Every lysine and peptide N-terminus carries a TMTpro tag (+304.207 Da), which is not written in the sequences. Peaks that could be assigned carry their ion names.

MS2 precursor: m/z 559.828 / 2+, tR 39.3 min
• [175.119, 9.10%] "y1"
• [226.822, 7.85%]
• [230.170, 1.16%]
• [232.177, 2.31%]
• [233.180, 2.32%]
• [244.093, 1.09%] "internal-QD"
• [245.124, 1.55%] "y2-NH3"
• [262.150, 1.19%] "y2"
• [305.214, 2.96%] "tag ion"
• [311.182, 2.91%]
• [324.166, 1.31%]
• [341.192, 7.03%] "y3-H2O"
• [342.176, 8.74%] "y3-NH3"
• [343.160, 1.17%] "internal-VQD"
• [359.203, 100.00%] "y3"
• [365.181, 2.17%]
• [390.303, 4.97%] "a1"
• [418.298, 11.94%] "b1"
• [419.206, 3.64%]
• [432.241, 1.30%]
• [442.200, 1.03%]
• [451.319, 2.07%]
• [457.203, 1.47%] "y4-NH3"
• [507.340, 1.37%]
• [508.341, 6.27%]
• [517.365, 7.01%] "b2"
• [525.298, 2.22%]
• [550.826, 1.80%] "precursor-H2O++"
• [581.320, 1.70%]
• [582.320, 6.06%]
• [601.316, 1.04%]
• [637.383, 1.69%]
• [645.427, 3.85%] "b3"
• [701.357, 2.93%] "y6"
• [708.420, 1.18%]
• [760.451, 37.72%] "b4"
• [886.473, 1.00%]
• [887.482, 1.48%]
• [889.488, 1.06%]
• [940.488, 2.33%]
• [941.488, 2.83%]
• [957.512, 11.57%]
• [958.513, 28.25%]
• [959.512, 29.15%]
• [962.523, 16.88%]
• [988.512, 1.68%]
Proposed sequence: IVQDPSR
Est. probability: 99%
Competing matches: nothing close
Modifications: only the fixed ones | Elemental formula: C42[13C]7H84N12[15N]2O15 | Theoretical neutral mass: 1117.6416 Da | Share of listed intensity explained: 58% | Bonds covered: 6 of 6

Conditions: Digestion: trypsin. Mass spectrometer used: Orbitrap Fusion Lumos.